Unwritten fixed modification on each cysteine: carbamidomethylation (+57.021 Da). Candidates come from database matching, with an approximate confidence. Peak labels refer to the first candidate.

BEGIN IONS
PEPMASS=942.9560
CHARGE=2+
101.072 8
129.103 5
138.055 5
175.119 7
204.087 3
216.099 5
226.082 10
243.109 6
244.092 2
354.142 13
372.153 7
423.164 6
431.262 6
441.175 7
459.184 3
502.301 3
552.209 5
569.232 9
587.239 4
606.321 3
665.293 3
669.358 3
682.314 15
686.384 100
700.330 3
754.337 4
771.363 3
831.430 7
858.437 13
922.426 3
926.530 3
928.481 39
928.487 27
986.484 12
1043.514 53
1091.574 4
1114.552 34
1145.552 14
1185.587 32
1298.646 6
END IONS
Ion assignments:
mz,ion
101.072,imm(Q)
129.103,y1-H2O
216.099,a2
226.082,b2-H2O
243.109,internal NQ
244.092,b2
354.142,b3-H2O
372.153,b3
431.262,y4
441.175,b4-H2O
459.184,b4
502.301,y5
569.232,b5-H2O
587.239,b5
669.358,y7-NH3
682.314,b6-H2O
686.384,y7
700.330,b6
754.337,b7-NH3
771.363,b7
858.437,y9
986.484,y11
1043.514,y12
1114.552,y13
1185.587,y14
Sequence: ENQSQLAAGGAGDPSAGNLK
How sure: 99%
Also possible: none
Calculated monoisotopic mass: 1883.8973 Da; Mass error: +0.1 ppm; Share of listed intensity explained: 73%; Bond coverage: 12 of 19; Organism: Trypanosoma brucei

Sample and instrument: The sample under study is from Trypanosoma brucei. Conditions of this sample: material: cells; time: bloodstream form. Protein cleavage by trypsin. Spectra from Q Exactive. The peak lists were processed by MaxQuant, which moves fragments of known charge to their 1+ m/z.